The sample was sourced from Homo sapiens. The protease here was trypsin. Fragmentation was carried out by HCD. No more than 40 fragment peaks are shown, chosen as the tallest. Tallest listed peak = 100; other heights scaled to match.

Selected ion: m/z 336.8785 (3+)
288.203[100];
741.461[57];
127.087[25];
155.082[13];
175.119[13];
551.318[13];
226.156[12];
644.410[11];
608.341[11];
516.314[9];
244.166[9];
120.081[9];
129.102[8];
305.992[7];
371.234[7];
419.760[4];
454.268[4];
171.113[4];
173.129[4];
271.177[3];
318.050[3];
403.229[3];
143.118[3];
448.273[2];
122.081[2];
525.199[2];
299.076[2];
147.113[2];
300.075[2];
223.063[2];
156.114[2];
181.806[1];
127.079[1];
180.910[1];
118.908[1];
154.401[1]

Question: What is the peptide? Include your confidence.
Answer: IGPPKLDIR
Match probability: 0.99

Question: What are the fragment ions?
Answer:
288.203	y2+
741.461	y6+
127.087	GP-CO internal
155.082	GP internal
175.119	y1+
551.318	PPKLD internal
226.156	PK internal
644.410	y5+
516.314	y4+
371.234	y6++
419.760	y7++
454.268	PKLD internal
171.113	b2+
271.177	y2-NH3+
403.229	y3+
143.118	a2+
448.273	y8++

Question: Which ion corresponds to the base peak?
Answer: The ion observed at m/z 288.203 is y2+. It represents the last 2 residues (IR), charge 1+.

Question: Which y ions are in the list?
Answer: y1, y2, y3, y4, y5, y6, y7 and y8.